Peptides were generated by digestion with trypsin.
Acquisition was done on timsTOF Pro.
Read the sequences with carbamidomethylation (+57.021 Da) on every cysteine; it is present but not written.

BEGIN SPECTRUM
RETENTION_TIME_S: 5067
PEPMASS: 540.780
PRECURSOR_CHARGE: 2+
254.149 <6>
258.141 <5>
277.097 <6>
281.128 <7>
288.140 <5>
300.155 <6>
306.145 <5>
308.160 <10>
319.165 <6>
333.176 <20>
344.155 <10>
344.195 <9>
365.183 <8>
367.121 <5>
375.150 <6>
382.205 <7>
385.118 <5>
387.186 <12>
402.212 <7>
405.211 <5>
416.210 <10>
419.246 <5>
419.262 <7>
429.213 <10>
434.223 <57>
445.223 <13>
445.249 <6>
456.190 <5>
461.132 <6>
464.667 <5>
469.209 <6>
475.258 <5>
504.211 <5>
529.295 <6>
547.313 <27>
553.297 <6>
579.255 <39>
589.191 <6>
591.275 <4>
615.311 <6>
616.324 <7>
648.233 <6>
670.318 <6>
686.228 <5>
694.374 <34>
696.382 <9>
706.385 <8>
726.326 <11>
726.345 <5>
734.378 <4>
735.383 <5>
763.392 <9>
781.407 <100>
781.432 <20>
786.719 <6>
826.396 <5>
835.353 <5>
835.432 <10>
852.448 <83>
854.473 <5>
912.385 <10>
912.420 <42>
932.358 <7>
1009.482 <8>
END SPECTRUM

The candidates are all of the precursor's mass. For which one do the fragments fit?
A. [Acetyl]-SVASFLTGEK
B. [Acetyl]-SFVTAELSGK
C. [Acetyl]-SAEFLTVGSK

Candidate A, [Acetyl]-SVASFLTGEK.

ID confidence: 99%
Peak assignments:
| m/z | ion |
|---|---|
| 258.141 | y2-H2O |
| 300.155 | b3 |
| 306.145 | internal ASF |
| 333.176 | y3 |
| 382.205 | y7-H2O++ |
| 387.186 | b4 |
| 405.211 | internal VASF |
| 416.210 | y4-H2O |
| 434.223 | y4 |
| 529.295 | y5-H2O |
| 694.374 | y6 |
| 763.392 | y7-H2O |
| 781.407 | y7 |
| 852.448 | y8 |